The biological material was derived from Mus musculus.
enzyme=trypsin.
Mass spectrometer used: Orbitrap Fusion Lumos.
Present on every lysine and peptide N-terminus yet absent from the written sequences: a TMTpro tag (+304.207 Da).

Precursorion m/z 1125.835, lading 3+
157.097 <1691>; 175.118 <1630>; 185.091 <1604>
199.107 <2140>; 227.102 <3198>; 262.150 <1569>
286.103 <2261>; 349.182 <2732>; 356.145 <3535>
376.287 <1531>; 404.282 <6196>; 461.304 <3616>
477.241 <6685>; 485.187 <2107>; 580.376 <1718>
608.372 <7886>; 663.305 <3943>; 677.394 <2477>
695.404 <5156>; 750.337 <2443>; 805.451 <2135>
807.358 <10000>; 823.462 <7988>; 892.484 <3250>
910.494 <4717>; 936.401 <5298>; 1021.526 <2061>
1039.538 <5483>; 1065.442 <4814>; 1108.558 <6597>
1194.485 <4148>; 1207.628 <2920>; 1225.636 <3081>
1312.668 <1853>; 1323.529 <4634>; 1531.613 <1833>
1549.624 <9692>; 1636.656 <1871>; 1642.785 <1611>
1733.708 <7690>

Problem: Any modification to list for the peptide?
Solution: No modifications to list.

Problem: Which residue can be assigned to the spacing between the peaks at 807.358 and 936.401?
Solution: A residue mass of 129.043, that of glutamate (E), matches the observed gap of 129.043.

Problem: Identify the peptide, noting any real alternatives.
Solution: VGFSQSESVSGEGSPSPEEEEEGSGEGASSR 99%

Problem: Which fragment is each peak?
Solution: {"SP-CO internal": 157.097, "y1+": 175.118, "SP internal": 185.091, "PE-CO internal": 199.107, "PE internal": 227.102, "y2+": 262.150, "y3+": 349.182, "PEE internal": 356.145, "a1+": 376.287, "b1+": 404.282, "b2+": 461.304, "y5+": 477.241, "PEEE internal": 485.187, "a3+": 580.376, "b3+": 608.372, "y7+": 663.305, "b4-H2O+": 677.394, "b4+": 695.404, "y8+": 750.337, "b5-H2O+": 805.451, "y9+": 807.358, "b5+": 823.462, "b6-H2O+": 892.484, "b6+": 910.494, "y10+": 936.401, "b7-H2O+": 1021.526, "b7+": 1039.538, "y11+": 1065.442, "b8-H2O+": 1108.558, "y12+": 1194.485, "b9-H2O+": 1207.628, "b9+": 1225.636, "b10+": 1312.668, "y13+": 1323.529, "y15-H2O+": 1531.613, "y15+": 1549.624, "y16+": 1636.656, "b14+": 1642.785, "y17+": 1733.708}

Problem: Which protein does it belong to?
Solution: Periaxin (Prx, O55103), residues 1270 to 1300.